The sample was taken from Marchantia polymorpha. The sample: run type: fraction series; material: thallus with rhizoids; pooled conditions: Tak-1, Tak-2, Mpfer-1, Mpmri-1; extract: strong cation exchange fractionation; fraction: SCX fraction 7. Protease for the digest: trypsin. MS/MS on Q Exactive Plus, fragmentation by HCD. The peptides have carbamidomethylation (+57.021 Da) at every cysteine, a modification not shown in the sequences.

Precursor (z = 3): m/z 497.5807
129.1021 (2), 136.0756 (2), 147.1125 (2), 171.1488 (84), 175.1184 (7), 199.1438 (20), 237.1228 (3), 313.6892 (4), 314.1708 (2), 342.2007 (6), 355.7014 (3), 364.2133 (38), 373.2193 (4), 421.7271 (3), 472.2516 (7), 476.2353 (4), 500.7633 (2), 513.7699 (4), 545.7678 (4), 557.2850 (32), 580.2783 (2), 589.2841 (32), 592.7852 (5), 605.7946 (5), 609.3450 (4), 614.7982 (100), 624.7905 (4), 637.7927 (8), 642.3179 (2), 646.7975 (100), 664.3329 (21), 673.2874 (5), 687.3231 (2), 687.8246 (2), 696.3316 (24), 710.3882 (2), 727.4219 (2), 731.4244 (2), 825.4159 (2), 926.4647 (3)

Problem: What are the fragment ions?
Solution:
175.12 y1+ +R
373.22 y3+ +PT
313.69 y5++ +PR
727.42 y6+ +T
364.21 y6++
421.73 y7++ +D
472.25 y8++ +T
545.77 y9++ +M[Oxidation]
589.28 y10++ +S
646.80 y11++ +D
696.33 y12++ +V
199.14 b2+ +VV
314.17 b3+ +D
609.35 y5-NH3+
710.39 y6-NH3+
355.70 y6-NH3++
825.42 y7-NH3+
926.46 y8-NH3+
513.77 y9-CH4SO++
557.29 y10-CH4SO++
580.28 y10-H2O++
614.80 y11-CH4SO++
637.79 y11-H2O++
664.33 y12-CH4SO++
687.32 y12-H2O++
687.82 y12-NH3++
171.15 a2+

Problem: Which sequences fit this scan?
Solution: VVDSM[Oxidation]TDTPRPTR
Probability: 99%

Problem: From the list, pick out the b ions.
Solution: b2 and b3.

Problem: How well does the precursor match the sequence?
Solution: By calculation the m/z is 497.5804, which means an error of +0.5 ppm.